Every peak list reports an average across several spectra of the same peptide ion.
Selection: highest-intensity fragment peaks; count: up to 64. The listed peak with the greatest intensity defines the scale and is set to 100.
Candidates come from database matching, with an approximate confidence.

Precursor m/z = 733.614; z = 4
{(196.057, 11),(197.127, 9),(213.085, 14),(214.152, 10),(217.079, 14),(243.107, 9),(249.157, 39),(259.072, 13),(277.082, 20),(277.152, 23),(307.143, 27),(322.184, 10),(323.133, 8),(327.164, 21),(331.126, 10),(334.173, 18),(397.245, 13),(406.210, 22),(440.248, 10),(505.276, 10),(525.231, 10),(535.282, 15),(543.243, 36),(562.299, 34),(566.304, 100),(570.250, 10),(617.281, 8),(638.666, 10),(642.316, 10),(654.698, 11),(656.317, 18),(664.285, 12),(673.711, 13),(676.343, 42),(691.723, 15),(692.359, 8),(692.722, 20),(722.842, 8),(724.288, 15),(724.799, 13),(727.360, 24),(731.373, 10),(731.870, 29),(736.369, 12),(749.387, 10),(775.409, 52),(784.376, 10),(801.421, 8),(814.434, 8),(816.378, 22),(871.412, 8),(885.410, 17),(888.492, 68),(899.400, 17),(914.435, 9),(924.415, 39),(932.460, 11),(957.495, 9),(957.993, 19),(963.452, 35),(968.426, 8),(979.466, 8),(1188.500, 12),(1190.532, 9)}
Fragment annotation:
  217.079 b2
  307.143 y2
  327.164 int PTQ
  406.210 y3
  440.248 int PTQL
  505.276 y4
  525.231 b5-H2O
  543.243 b5
  562.299 y5
  656.317 b6
  676.343 y6
  775.409 y7
  784.376 b7
  871.412 a8
  888.492 y8
  899.400 b8
  924.415 b16²⁺
  1188.500 b10-H2O
Plausible peptides:
1. TDPTQLQDFC(cam)VADNKNPVLVNGVVC(cam)K | 0.99
Elemental formula: C125H203N35O42S2; Calculated mass: 2930.4266 Da; Residues the ladder does not order: T1-D2, P3-Q5, F9-N16, P17-V18, C25-K26

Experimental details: The sample was taken from Zea mays. How were the ions fragmented? By CID.